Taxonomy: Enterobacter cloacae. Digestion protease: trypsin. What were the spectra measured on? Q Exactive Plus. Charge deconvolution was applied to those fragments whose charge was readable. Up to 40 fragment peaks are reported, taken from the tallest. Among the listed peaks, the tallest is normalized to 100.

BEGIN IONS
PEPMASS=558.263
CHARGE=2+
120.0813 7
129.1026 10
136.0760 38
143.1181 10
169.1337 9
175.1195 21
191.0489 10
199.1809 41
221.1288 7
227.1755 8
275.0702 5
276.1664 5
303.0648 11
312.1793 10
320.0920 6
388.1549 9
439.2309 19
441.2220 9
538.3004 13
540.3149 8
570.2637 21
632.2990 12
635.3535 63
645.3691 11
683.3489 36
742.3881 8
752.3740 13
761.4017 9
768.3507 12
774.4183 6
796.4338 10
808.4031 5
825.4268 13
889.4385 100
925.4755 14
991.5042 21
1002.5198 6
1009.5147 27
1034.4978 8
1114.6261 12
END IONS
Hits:
  (carb)-M(ox)ELLEEHR [high]
PTMs: carbamylation on the N-terminus and oxidation on M1; Chemical formula: C45H74N14O17S; Explained intensity: 21%; Measured neutral mass: 1114.511 Da; Order not shown by the fragments: none
Interpreted peaks: 175.12 y1+; 191.05 b1+; 312.18 y2+; 320.09 b2+; 441.22 y3+; 570.26 y4+; 683.35 y5+; 796.43 y6+; 925.48 y7+